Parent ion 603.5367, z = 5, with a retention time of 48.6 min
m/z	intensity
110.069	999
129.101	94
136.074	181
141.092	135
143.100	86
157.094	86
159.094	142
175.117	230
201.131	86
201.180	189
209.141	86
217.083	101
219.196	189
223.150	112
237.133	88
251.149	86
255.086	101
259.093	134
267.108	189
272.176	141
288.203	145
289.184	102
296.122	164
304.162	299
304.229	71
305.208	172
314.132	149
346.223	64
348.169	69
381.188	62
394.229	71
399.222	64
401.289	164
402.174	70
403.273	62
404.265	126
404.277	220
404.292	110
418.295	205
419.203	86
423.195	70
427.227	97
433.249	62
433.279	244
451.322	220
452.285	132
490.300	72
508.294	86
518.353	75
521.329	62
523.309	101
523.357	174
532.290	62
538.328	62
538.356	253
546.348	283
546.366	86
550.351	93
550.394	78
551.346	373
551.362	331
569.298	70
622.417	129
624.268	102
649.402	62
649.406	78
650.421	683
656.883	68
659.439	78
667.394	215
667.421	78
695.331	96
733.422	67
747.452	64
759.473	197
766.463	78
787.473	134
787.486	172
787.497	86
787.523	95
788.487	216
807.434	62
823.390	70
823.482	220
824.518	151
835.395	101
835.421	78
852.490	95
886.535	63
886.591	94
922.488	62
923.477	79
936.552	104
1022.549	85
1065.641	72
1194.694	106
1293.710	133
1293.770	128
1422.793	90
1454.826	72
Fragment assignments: 110.069 (H immonium), 175.117 (y1), 288.203 (y2), 296.122 (internal-PSE-H2O), 314.132 (internal-PSE), 399.222 (internal-EIGV), 401.289 (y3), 404.277 (b1), 423.195 (internal-GVEH), 521.329 (y4-NH3), 523.357 (a2), 538.356 (y4), 551.346 (b2), 622.417 (a3), 650.421 (b3), 656.883 (b9²⁺), 667.394 (y5), 766.463 (y6), 787.473 (b4), 823.482 (y7), 886.535 (b5), 936.552 (y8), 1293.710 (y11), 1454.826 (b11)
Proposed sequence: [+304.2054]-VFVHVPSEIAAHEVEEIGVEHLLR (confident)
Elemental formula: C130[13C]7H217N36[15N]O39 | Precursor mass error: +4.4 ppm | Intensity explained: 37% | Precursor neutral mass: 3012.647 Da | Order not shown by the fragments: P6-I9, H12-E13, V14-E16

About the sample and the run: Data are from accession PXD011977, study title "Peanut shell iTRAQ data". This one is from Arachis hypogaea. Conditions of this sample: run type: fraction series; material: shell; extract: high-pH reversed-phase peptide fraction; itraq channels: mixed treatment conditions. Peptides were produced with trypsin as the protease. Instrument used: TripleTOF 5600.